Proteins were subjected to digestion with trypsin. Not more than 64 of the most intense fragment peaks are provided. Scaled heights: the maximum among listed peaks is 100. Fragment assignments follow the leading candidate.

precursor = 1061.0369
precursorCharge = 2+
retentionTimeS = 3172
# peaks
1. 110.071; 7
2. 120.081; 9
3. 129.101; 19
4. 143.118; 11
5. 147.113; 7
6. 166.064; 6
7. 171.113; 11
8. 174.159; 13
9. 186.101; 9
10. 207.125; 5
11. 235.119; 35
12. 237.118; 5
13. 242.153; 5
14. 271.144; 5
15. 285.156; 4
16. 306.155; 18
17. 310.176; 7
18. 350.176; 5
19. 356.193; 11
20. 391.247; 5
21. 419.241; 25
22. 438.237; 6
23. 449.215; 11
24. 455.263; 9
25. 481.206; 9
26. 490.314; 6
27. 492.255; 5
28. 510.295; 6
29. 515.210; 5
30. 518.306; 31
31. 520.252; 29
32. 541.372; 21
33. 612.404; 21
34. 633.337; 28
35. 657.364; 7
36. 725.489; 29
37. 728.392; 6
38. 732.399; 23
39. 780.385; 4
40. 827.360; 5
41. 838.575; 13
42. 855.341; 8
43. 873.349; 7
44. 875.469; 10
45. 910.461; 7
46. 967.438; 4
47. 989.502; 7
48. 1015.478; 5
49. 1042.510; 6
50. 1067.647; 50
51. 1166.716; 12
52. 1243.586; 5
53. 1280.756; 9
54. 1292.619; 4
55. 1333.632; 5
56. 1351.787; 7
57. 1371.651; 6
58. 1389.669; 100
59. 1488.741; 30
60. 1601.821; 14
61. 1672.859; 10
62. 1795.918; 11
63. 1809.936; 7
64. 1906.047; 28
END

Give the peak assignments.
147.113: y(1)
310.176: y(2)
510.295: y(4)
657.364: y(5)
728.392: y(6)
875.469: y(7)
1292.619: y(11)
1389.669: y(12)
1488.741: y(13)
1601.821: y(14)
1672.859: y(15)
1809.936: y(16)
449.215: b(4)
520.252: b(5)
633.337: b(6)
732.399: b(7)
129.101: y(1)-H2O
1371.651: y(12)-H2O
492.255: a(5)
306.155: internal-PHA
419.241: internal-PHAI
481.206: internal-DFAF
515.210: internal-PSNTD
518.306: internal-PHAIV
110.071: imm(H)
120.081: imm(F)

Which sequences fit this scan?
VDPHAIVPSNTDFAFSLYK - very high

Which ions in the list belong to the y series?
y1, y2, y4, y5, y6, y7, y11, y12, y13, y14, y15 and y16.

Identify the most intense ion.
The ion at m/z 1389.669 is y(12), corresponding to the last 12 residues (PSNTDFAFSLYK), charge 1+.

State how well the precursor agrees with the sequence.
The expected m/z is 1061.0362, making the error +0.7 ppm.

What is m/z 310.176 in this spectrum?
It is y(2) at m/z 310.176: the last 2 residues (YK), charge 1+.